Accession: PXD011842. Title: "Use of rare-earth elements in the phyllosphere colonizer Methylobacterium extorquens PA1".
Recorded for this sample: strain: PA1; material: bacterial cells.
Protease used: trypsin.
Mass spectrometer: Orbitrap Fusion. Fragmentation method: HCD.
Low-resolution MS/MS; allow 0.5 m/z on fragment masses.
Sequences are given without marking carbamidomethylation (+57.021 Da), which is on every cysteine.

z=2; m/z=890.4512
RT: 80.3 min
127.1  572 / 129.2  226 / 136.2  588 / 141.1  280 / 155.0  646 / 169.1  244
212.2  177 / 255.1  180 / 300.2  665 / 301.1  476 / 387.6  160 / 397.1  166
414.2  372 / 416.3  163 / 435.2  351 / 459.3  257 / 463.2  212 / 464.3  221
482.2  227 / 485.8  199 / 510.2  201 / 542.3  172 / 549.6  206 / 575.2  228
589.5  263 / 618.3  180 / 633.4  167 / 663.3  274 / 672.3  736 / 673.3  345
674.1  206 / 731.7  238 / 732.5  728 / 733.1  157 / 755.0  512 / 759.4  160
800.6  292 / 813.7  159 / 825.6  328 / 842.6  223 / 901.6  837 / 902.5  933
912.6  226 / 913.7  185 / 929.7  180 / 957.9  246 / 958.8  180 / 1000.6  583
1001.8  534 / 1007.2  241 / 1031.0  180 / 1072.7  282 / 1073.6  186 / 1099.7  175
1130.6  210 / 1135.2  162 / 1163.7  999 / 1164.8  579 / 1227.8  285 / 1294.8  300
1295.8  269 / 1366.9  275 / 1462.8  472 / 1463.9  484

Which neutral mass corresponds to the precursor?
It comes to 1778.888 Da, via (m/z − 1.00728) × 2.

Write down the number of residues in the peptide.
Its length is 15 residues.

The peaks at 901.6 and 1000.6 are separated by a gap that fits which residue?
It works out to 99.0, which fits valine (V) (residue mass 99.1).

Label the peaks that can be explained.
672.3 [y5]; 800.6 [y6]; 901.6 [y7]; 1000.6 [y8]; 1163.7 [y9]; 1294.8 [y10]; 1462.8 [y12]; 813.7 [y13++]; 155.0 [b2]; 300.2 [b3-H2O]; 127.1 [a2]; 136.2 [immonium Y]; 673.3 [y5 13C]; 1164.8 [y9 13C]; 1295.8 [y10 13C]; 1463.9 [y12 13C]

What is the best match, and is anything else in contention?
GPYPAMYVTQPWTIR (99%)